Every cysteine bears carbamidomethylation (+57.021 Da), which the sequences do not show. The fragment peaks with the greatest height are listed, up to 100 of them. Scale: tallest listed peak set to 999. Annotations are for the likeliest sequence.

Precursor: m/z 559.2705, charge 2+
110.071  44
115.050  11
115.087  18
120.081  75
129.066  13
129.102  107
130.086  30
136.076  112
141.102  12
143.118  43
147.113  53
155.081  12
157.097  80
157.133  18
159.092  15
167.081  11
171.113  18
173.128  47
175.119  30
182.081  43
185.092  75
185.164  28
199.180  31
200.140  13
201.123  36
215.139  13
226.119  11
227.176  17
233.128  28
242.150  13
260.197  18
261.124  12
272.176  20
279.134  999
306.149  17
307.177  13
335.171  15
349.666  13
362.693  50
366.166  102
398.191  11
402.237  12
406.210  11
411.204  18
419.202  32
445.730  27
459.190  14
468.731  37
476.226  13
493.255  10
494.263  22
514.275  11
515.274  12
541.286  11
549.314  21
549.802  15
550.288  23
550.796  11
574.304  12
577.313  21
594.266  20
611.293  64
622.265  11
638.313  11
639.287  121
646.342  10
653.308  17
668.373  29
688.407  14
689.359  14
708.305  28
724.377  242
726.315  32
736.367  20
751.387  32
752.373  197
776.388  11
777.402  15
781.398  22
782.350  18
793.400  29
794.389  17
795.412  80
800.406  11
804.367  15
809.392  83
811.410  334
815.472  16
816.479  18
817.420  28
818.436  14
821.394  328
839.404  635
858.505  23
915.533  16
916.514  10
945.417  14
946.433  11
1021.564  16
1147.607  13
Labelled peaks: [(182.081, "y1"), (279.134, "y2"), (366.166, "y3"), (419.202, "b3"), (476.226, "b4"), (639.287, "b5"), (752.373, "b6"), (839.404, "b7"), (468.731, "b8++"), (261.124, "y2-H2O"), (622.265, "b5-NH3"), (821.394, "b7-H2O"), (411.204, "b7-H2O++"), (611.293, "a5"), (724.377, "a6"), (811.410, "a7"), (157.097, "internal SP-CO"), (167.081, "internal SP-H2O"), (173.128, "internal IS-CO"), (185.092, "internal SP"), (201.123, "internal IS"), (120.081, "imm(F)"), (136.076, "imm(Y)")]
Best match: FDRGYISPY
ID confidence: firm
Explained intensity: 68%
Backbone bonds with an ion: 6 of 8
Measured neutral mass: 1116.526 Da
Peptide ends: one end was not made by the enzyme
Stretches of unproven order: F1-R3

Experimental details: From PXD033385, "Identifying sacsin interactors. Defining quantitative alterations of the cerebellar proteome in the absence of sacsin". The study covers Homo sapiens and Mus musculus. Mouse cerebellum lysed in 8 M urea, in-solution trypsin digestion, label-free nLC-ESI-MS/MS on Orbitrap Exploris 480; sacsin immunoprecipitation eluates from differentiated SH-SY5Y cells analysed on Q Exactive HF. Conditions of this sample: strain: C57BL/6; material: cerebellum; genotype: Sacs knockout; extract: whole tissue lysate (8 M urea); method: Orbitrap Exploris 480. Enzyme used for proteolysis: trypsin. Fragmentation was carried out by HCD.